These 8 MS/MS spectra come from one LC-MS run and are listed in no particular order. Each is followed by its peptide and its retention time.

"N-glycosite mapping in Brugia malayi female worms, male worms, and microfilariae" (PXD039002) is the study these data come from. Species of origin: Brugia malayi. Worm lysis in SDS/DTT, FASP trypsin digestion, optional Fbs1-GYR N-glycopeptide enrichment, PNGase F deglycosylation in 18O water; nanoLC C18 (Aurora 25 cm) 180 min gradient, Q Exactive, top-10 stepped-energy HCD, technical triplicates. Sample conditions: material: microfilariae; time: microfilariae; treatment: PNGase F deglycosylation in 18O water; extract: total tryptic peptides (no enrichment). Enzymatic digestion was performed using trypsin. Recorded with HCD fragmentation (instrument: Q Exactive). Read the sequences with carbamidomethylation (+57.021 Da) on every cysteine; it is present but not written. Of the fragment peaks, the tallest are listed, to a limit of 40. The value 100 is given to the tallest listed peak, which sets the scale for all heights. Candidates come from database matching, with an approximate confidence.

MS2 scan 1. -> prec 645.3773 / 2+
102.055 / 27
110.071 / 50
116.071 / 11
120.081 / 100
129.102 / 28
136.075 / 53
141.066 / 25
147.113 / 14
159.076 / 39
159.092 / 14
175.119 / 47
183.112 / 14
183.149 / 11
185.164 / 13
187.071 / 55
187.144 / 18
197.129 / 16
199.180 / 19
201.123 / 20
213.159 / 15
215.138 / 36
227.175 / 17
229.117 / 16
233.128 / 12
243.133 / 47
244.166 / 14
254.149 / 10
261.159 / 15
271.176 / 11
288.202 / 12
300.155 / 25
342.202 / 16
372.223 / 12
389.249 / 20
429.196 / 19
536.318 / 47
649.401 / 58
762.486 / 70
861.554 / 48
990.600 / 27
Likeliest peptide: GELEVLLFTIR - almost certain
Interpreted peaks: y1 at 175.119 | y2 at 288.202 | y3 at 389.249 | y4 at 536.318 | y5 at 649.401 | y6 at 762.486 | y7 at 861.554 | y8 at 990.600 | b2 at 187.071 | b3 at 300.155 | b4 at 429.196 | y2-17 at 271.176 | y3-17 at 372.223 | a2 at 159.076 | internal VL-28 at 185.164 | internal TI-28 at 187.144 | internal TI-18 at 197.129 | internal LL-28 at 199.180 | internal EV-28 at 201.123 | internal VL at 213.159 | internal TI at 215.138 | internal LL at 227.175 | internal EV at 229.117 | internal EL at 243.133 | internal LF at 261.159 | internal LEV at 342.202 | immonium E at 102.055 | immonium F at 120.081
RT (min): 145.3

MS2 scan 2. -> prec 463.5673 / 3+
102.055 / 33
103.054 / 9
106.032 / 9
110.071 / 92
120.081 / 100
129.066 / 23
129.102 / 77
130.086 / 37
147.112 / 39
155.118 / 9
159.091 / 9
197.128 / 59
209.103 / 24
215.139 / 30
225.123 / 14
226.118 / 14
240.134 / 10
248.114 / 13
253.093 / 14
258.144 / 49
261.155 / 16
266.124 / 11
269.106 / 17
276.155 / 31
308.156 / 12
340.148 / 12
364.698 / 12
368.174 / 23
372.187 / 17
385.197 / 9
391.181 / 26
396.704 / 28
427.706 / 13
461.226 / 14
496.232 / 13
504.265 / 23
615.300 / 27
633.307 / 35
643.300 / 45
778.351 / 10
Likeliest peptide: VMHAGFIEIDEK - almost certain
Interpreted peaks: y1 at 147.112 | y2 at 276.155 | y3 at 391.181 | y4 at 504.265 | y5 at 633.307 | b3 at 368.174 | b5 at 496.232 | b6 at 643.300 | y1-18 at 129.102 | y1-17 at 130.086 | y2-18 at 258.144 | y5-18 at 615.300 | internal AG at 129.066 | internal HA at 209.103 | internal HAG at 266.124 | internal MH at 269.106 | immonium E at 102.055 | immonium H at 110.071 | immonium F at 120.081
RT (min): 59.0

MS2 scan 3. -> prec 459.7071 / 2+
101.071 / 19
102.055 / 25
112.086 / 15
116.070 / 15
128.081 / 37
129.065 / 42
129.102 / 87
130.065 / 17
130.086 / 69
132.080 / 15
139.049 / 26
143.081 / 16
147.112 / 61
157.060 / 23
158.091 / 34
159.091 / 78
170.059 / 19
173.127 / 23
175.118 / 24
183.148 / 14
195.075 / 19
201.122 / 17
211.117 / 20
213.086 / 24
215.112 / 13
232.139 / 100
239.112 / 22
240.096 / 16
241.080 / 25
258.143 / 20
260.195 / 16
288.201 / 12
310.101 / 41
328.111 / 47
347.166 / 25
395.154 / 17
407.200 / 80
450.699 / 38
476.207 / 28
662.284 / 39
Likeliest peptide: QQWEDGR - almost certain
Interpreted peaks: y1 at 175.118 | y2 at 232.139 | y3 at 347.166 | y4 at 476.207 | y5 at 662.284 | y1-17 at 158.091 | y2-17 at 215.112 | b2-18 at 239.112 | b2-17 at 240.096 | a1 at 101.071 | precursor-18(2+) at 450.699 | immonium E at 102.055 | immonium R-17 at 112.086 | immonium W at 159.091
RT (min): 26.8

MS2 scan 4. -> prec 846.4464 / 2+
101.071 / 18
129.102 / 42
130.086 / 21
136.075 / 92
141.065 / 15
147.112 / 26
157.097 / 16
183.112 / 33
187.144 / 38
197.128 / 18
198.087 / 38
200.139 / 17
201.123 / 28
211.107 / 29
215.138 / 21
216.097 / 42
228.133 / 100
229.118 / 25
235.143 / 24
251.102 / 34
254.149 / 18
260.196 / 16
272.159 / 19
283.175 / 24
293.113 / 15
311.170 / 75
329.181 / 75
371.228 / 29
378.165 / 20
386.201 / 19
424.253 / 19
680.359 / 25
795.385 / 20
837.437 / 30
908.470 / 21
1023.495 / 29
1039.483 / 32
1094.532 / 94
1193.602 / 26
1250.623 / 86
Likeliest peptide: INTLGVADLDYEQLK - almost certain
Interpreted peaks: y1 at 147.112 | y2 at 260.196 | y5 at 680.359 | y6 at 795.385 | y7 at 908.470 | y8 at 1023.495 | y9 at 1094.532 | y10 at 1193.602 | y11 at 1250.623 | b2 at 228.133 | b3 at 329.181 | y1-18 at 129.102 | y1-17 at 130.086 | y3-17 at 371.228 | b2-17 at 211.107 | b3-18 at 311.170 | b4-18 at 424.253 | a2 at 200.139 | precursor-18(2+) at 837.437 | internal GV at 157.097 | internal TL-28 at 187.144 | internal TL-18 at 197.128 | internal NT-18 at 198.087 | internal DL-28 at 201.123 | internal TL at 215.138 | internal NT at 216.097 | internal DL at 229.118 | internal TLG-18 at 254.149 | internal TLG at 272.159 | internal YE at 293.113 | internal NTLG at 386.201 | immonium Q at 101.071 | immonium Y at 136.075
RT (min): 86.9

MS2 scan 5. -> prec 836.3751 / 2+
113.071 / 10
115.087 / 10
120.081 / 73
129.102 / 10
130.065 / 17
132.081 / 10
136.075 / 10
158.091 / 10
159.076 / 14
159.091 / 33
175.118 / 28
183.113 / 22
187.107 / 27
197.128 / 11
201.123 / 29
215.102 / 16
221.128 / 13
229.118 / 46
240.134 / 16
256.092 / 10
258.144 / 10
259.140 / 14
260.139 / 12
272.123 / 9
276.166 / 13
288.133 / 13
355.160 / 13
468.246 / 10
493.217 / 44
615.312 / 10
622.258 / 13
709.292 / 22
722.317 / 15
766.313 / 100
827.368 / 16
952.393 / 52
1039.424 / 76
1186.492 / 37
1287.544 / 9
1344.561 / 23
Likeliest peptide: LDVGTFSWGSEGCTR - almost certain
Interpreted peaks: y1 at 175.118 | y2 at 276.166 | y4 at 493.217 | y5 at 622.258 | y6 at 709.292 | y7 at 766.313 | y8 at 952.393 | y9 at 1039.424 | y10 at 1186.492 | y11 at 1287.544 | y12 at 1344.561 | y13(2+) at 722.317 | b2 at 229.118 | y1-17 at 158.091 | y2-17 at 259.140 | b5-18 at 468.246 | b6-18 at 615.312 | a2 at 201.123 | precursor-18(2+) at 827.368 | internal GT at 159.076 | internal DV-28 at 187.107 | internal DV at 215.102 | internal VGT-18 at 240.134 | internal VGT at 258.144 | internal DVG at 272.123 | immonium F at 120.081 | immonium W at 159.091
RT (min): 80.4

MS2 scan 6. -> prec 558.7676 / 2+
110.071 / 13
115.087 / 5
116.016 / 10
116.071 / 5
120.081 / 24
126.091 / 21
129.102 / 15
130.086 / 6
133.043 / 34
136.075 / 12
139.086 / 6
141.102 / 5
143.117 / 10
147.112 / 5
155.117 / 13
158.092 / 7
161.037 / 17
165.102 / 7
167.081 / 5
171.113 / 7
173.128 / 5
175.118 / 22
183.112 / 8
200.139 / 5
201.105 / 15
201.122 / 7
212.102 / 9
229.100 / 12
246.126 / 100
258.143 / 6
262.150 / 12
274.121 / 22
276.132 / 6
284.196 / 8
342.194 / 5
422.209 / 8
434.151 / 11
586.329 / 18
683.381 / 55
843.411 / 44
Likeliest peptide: CICPPNTVR - almost certain
Interpreted peaks: y1 at 175.118 | y5 at 586.329 | y6 at 683.381 | y6(2+) at 342.194 | y7 at 843.411 | y7(2+) at 422.209 | b2 at 274.121 | b3 at 434.151 | y1-17 at 158.092 | a1 at 133.043 | a2 at 246.126 | internal TV-28 at 173.128 | internal TV-18 at 183.112 | internal TV at 201.122 | internal PN at 212.102
RT (min): 38.1

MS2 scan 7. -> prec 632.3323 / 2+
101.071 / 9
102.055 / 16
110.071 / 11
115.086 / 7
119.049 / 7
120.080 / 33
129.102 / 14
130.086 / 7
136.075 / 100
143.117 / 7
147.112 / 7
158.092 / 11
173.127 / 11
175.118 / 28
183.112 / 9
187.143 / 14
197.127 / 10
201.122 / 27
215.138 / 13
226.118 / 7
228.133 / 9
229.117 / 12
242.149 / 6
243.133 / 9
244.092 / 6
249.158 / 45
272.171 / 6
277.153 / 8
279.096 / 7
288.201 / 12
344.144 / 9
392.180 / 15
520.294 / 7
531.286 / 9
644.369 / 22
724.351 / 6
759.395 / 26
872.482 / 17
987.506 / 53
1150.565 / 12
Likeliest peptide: IYDIDLNELR - almost certain
Interpreted peaks: y1 at 175.118 | y2 at 288.201 | y4 at 531.286 | y5 at 644.369 | y6 at 759.395 | y7 at 872.482 | y8 at 987.506 | y9 at 1150.565 | b2 at 277.153 | b3 at 392.180 | y1-17 at 158.092 | a2 at 249.158 | internal DI-28 at 201.122 | internal EL-28 at 215.138 | internal LN at 228.133 | internal DI at 229.117 | internal EL at 243.133 | internal NE at 244.092 | internal YD at 279.096 | internal DID at 344.144 | immonium E at 102.055 | immonium Y at 136.075
RT (min): 83.5

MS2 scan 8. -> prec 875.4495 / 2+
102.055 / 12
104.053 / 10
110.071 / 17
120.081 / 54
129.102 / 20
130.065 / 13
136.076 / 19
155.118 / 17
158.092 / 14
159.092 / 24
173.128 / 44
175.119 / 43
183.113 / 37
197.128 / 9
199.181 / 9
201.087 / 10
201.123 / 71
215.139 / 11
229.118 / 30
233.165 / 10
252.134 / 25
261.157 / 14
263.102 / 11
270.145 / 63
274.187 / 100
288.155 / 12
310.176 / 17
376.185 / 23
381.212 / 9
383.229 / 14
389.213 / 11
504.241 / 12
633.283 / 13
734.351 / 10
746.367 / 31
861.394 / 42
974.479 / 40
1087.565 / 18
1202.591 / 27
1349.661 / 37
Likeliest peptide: ISSIFDLLDLEDDVR - almost certain
Interpreted peaks: y1 at 175.119 | y2 at 274.187 | y3 at 389.213 | y4 at 504.241 | y5 at 633.283 | y6 at 746.367 | y7 at 861.394 | y8 at 974.479 | y9 at 1087.565 | y10 at 1202.591 | y11 at 1349.661 | b2 at 201.123 | b3 at 288.155 | y1-17 at 158.092 | b2-18 at 183.113 | b3-18 at 270.145 | b4-18 at 383.229 | a2 at 173.128 | internal DL at 229.118 | internal FD at 263.102 | internal IFD at 376.185 | immonium E at 102.055 | immonium F at 120.081
RT (min): 149.0